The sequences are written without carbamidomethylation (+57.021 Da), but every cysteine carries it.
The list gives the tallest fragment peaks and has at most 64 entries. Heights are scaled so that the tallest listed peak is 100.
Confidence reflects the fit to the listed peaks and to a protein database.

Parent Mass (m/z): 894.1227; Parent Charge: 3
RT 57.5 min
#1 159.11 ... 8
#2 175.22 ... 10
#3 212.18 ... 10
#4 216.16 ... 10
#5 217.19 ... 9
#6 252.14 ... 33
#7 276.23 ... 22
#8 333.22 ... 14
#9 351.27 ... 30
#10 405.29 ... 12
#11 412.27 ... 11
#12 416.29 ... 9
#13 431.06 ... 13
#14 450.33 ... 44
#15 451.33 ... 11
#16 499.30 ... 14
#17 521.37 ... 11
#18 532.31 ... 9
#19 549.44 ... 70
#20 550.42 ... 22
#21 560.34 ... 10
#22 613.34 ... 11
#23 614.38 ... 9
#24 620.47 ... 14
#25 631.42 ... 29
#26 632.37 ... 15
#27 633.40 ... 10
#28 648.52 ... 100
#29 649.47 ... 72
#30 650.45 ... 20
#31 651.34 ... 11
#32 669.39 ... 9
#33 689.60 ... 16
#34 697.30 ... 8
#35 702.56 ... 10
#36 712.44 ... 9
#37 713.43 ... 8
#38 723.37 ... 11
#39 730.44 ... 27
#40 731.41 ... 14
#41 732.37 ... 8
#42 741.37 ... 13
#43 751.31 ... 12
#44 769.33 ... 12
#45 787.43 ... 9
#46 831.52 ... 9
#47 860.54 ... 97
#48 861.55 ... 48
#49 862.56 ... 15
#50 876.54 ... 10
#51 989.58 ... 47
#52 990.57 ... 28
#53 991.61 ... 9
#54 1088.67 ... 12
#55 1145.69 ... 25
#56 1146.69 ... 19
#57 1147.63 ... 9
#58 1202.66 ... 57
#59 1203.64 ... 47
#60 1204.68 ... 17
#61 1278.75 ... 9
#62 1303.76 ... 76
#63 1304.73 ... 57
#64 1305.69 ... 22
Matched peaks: y1 +R (175.22); y2 +T (276.23); y3 +E (405.29); y5 +PF (649.47); y7 +PN (860.54); y7²⁺ (431.06); y8 +E (989.58); y9 +V (1088.67); y10 +G (1145.69); y11 +G (1202.66); y12 +T (1303.76); b2 +HN (252.14); b3 +V (351.27); b4 +V (450.33); b5 +V (549.44); b6 +V (648.52); b13 (1278.75); b14²⁺ +V (689.60); b3-H2O (333.22); a5 (521.37); a6 (620.47); b11²⁺ or b5-NH3 (532.31); b4+i (451.33); b5+i (550.42); y5+i (650.45); y7+i (861.55); y8+i (990.57); y11+i (1203.64); y12+i (1304.73)
Best match: HNVVVVPFGGGTNVTGGVEPNPFETR
ID confidence: 99%
Lower-ranked matches: none
Modifications: none | Theoretical neutral mass: 2679.3405 Da | Precursor mass error: +2.1 ppm | Intensity explained: 71% | Bonds covered: 16 of 25 | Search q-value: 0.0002 | Protein: Alkyldihydroxyacetonephosphate synthase (O97157) | Organism: Trypanosoma brucei | Neutral mass: 2679.346 Da | Stretches of unproven order: H1-N2, P7-N13, P20-N21, P22-F23

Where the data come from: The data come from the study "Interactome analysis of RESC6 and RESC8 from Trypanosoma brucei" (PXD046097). The sample under study is from Trypanosoma brucei. Sample conditions: strain: procyclic form 29-13; material: mitochondrial extract; extract: streptavidin pulldown of biotinylated proteins; genotype: RESC8-TurboID, RESC14 RNAi. Proteolysis: trypsin. Instrument: Orbitrap Fusion Lumos, HCD. Fragment tolerance: 0.5 m/z.